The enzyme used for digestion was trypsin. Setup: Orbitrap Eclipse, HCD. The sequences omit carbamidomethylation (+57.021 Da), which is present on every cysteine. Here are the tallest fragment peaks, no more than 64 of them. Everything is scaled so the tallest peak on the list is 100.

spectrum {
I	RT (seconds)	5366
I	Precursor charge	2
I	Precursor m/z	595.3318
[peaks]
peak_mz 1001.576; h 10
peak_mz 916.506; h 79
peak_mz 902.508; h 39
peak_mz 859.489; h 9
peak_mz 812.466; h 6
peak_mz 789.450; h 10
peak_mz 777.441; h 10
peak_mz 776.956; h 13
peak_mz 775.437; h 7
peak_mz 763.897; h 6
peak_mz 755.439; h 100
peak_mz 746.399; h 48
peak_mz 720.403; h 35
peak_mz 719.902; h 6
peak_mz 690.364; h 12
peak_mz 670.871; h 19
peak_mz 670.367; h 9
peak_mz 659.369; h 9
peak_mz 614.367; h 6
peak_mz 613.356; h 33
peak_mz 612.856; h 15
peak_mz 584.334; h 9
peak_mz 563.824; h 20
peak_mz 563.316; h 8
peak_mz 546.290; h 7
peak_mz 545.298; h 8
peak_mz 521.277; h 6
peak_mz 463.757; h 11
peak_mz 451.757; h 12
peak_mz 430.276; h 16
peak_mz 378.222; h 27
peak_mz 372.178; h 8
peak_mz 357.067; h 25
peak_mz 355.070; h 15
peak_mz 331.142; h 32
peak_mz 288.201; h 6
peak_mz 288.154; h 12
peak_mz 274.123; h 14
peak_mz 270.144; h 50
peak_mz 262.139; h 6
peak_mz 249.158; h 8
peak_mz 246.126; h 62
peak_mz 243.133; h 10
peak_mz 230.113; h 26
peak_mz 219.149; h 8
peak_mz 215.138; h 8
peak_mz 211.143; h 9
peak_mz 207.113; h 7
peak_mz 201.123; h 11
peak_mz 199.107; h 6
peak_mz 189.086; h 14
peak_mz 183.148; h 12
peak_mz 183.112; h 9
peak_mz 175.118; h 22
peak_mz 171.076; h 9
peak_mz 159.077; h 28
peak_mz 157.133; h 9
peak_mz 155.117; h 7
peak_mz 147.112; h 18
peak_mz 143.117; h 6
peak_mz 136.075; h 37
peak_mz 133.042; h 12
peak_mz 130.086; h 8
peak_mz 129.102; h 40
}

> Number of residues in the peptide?
11 amino acid residues.

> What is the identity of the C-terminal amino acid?
It is arginine (R).

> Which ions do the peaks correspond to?
171.076 [b2-H2O] | 175.118 [y1] | 189.086 [b2] | 270.144 [b3-H2O] | 288.154 [b3] | 378.222 [y7^2] | 430.276 [y4] | 451.757 [y8^2] | 545.298 [y5] | 755.439 [y7] | 902.508 [y8] | 1001.576 [y9]

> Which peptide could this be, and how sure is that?
STVFPLDGVVR [0.99]

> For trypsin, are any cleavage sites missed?
Missed sites: 0.

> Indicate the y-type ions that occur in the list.
y1, y4, y5, y7, y8 and y9.